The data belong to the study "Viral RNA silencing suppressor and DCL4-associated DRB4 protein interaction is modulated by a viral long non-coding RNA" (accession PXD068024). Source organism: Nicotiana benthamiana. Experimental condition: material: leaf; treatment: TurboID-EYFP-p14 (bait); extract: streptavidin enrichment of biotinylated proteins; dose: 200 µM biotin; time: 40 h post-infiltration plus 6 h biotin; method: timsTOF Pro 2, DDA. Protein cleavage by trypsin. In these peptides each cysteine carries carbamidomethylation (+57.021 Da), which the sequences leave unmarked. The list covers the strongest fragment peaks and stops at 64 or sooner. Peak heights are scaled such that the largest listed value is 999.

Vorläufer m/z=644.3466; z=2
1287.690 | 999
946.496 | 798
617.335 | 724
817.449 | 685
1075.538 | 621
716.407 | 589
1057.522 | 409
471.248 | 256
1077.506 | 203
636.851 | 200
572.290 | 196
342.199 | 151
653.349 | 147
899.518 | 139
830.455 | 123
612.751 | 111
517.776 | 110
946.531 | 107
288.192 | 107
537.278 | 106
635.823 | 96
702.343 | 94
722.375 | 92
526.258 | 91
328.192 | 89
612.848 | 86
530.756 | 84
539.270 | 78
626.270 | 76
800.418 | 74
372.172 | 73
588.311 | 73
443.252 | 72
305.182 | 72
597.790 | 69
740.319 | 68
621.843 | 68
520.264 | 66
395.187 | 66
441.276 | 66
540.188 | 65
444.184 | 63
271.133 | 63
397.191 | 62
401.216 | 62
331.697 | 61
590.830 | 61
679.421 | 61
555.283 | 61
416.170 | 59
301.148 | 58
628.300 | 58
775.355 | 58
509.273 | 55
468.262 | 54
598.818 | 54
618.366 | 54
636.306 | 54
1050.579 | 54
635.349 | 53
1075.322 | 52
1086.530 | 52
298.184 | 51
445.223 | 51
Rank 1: LVEETVNSQLR
Confidence: almost certain
Mods: none
Calculated monoisotopic mass: 1286.6830 Da
Precursor error: -3.4 ppm
Matched intensity: 61%
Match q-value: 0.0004
Protein: Eukaryotic translation initiation factor 3 subunit L (LOC104230924, A0A1U7X6P0)
Position in protein: 339-349
Peaks accounted for: int. VNS 301.15; b3 342.20; a4 443.25; b4 471.25; b5 572.29; y5 617.34; precursor-H2O++ 635.35; precursor-NH3++ 635.82; b6-H2O 653.35; y6 716.41; y7-NH3 800.42; y7 817.45; y8 946.50; y9-H2O 1057.52; y9 1075.54; precursor 1287.69